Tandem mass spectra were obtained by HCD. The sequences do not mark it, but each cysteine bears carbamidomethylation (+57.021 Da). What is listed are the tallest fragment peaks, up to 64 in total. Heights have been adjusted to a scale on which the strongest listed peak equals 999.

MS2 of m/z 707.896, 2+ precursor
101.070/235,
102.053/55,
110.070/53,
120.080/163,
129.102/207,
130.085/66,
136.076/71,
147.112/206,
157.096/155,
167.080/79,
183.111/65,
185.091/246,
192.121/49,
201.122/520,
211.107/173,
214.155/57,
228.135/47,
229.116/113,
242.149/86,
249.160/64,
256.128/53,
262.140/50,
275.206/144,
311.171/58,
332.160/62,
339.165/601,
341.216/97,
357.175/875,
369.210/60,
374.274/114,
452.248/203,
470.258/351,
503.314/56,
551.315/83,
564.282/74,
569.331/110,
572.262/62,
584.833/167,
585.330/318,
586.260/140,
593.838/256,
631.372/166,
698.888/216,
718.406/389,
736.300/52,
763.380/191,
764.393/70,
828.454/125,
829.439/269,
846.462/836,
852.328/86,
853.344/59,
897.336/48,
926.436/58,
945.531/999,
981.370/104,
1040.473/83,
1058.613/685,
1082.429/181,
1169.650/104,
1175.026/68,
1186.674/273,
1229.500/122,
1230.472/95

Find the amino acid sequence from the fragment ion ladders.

The precursor has m/z 707.896 and charge 2+, which gives a neutral mass of 1413.777 Da.

The y ions, taken from the C-terminus, build up from water plus a proton (19.018):
y1 147.112: +128.094 = K
y2 275.206: +128.094 = K
y3 374.274: +99.068 = V
y4 503.314: +129.040 = E
y 631.372: +128.058 = a gap (could be Q, or A + G, in either order)
y 718.406: +87.034 = S
y 846.462: +128.056 = Q
y 945.531: +99.069 = V
y 1058.613: +113.082 = L/I
y 1186.674: +128.061 = Q
From the final y ion to the whole peptide (MH+): 228.11 = a gap (could be D + L/I, or E + V, or M + P, in either order)

We read the b series from the N-terminus, starting from a proton (1.007):
b2 229.116: +228.109 = a gap (could be D + L/I, or E + V, or M + P, in either order)
b3 357.175: +128.059 = Q
b4 470.258: +113.083 = L/I
b5 569.331: +99.073 = V

Partial sequence: {228.109}QLVQS{128.058}EVKK. Leu and Ile weigh the same, so both are written L.

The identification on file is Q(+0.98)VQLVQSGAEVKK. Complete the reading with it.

Q(+0.98)V accounts for the 228.109 gap (calc. 228.111).
GA accounts for the 128.058 gap (calc. 128.059).
Its calculated mass is 1413.783 Da, and the precursor gives 1413.777.

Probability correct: 0.99
Ions assigned: {"imm Q": 101.07, "a1": 102.05, "y1-H2O": 129.10, "y1-NH3": 130.09, "y1": 147.11, "a2": 201.12, "b2-H2O": 211.11, "int(QL-CO)": 214.16, "int(VQ)": 228.14, "b2": 229.12, "int(QL)": 242.15, "y2": 275.21, "b3-H2O": 339.17, "int(VQL)": 341.22, "b3": 357.18, "y3": 374.27, "b4-H2O": 452.25, "b4": 470.26, "y4": 503.31, "b5-H2O": 551.32, "b5": 569.33, "y11-H2O++": 584.83, "y11-NH3++": 585.33, "y11++": 593.84, "y6": 631.37, "prec-H2O++": 698.89, "y7": 718.41, "y8-H2O": 828.45, "y8-NH3": 829.44, "y8": 846.46, "y9": 945.53, "y10": 1058.61, "y11-NH3": 1169.65, "y11": 1186.67}